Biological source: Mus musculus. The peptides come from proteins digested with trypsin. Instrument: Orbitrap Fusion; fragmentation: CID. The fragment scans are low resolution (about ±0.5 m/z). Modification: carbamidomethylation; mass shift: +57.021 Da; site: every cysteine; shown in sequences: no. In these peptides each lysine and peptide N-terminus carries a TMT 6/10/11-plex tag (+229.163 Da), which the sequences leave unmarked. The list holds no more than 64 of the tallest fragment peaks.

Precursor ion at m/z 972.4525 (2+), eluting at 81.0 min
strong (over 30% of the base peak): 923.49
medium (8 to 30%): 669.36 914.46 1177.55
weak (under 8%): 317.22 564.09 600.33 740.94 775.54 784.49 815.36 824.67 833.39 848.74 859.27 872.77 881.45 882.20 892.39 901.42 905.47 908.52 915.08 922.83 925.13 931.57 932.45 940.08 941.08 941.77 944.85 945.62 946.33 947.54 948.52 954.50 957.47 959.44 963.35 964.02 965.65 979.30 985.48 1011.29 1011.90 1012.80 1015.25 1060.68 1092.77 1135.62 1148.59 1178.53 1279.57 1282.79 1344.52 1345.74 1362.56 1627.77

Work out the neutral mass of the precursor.
The m/z less the proton mass (1.00728), all multiplied by 2, is 1942.890 Da.

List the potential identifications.
SPSVS[Phospho]PDRGSTPTSPY, high

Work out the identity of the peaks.
y5+ 564.09
b5-H3PO4+ 669.36
b14-H3PO4++ 784.49
b7-H3PO4+ 881.45
parent-H3PO4++ 923.49
parent-H2O++ 963.35
y9+ 965.65
y11+ 1177.55
y11+ 13C 1178.53
b11-H3PO4+ 1282.79
y12+ 1344.52
b11-H2O+ 1362.56

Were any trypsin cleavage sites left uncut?
1, namely after R8.